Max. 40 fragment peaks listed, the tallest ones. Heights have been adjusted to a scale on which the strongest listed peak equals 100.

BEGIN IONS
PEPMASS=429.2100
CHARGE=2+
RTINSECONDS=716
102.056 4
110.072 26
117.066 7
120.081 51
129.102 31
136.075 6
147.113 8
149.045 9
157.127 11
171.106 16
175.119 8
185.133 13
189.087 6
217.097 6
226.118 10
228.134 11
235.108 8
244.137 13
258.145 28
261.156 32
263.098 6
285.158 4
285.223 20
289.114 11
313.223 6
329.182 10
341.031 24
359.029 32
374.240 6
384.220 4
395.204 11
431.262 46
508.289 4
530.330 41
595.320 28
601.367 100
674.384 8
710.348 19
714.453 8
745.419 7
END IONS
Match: FDSIGYR
Conf.: very strong
Next best: none in contention
Modified residues: none
Error: -2.9 ppm
Intensity explained: 23%
Backbone bonds with an ion: 5 of 6
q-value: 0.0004
Observed mass: 856.405 Da
Order not fixed by the main ion series: G5-Y6
Fragment annotation: 175.12 [y1 +R]; 395.20 [y3 +GY]; 508.29 [y4 +I]; 595.32 [y5 +S]; 710.35 [y6 +D]; 235.11 [a2]; 258.15 [int SIG]; 120.08 [immonium F]; 136.08 [immonium Y]

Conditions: Enzyme used for proteolysis: trypsin.